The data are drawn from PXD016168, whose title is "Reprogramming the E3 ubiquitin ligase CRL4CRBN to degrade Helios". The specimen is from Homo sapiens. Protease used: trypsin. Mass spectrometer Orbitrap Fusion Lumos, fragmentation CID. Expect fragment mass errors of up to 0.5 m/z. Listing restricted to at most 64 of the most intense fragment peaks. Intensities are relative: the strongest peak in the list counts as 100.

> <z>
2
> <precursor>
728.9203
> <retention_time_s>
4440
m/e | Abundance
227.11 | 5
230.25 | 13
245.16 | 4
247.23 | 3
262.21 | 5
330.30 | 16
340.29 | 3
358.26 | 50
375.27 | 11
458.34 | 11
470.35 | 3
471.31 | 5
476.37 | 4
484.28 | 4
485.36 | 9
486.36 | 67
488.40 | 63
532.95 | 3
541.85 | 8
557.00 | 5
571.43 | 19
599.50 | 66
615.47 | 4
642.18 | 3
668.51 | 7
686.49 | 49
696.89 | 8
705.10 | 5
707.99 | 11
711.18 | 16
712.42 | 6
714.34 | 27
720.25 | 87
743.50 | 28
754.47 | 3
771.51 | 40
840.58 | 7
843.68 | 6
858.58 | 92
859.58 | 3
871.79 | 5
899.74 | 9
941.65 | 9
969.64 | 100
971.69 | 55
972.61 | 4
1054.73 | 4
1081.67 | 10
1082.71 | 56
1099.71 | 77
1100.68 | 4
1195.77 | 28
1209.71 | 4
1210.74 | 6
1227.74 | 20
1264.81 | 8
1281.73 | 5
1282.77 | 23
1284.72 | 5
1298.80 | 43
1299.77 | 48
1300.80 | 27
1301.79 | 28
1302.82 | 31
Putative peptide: [+229.1629]-QQISGPELLSR
Probability: 0.99
Elemental formula: C60[13C]4H110N17[15N]O20 | Error: +0.8 ppm | Explained intensity: 74% | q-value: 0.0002 | From protein: E3 ubiquitin-protein ligase RLIM (RLIM, Q9NVW2) | Taxon: Homo sapiens | Order not shown by the fragments: P6-E7
Fragment ions: 245.16 y2-NH3, 262.21 y2, 330.30 a1, 358.26 b1, 375.27 y3, 458.34 a2, 470.35 y4-H2O, 471.31 y4-NH3, 486.36 b2, 488.40 y4, 571.43 a3, 599.50 b3, 668.51 b4-H2O, 686.49 b4, 714.34 y6, 720.25 precursor-H2O^2+, 743.50 b5, 754.47 y7-NH3, 771.51 y7, 858.58 y8, 859.58 y8 isotope, 941.65 a7, 969.64 b7, 971.69 y9, 972.61 y9 isotope, 1054.73 a8, 1081.67 y10-H2O, 1082.71 b8, 1099.71 y10, 1100.68 y10 isotope, 1195.77 b9, 1264.81 b10-H2O, 1282.77 b10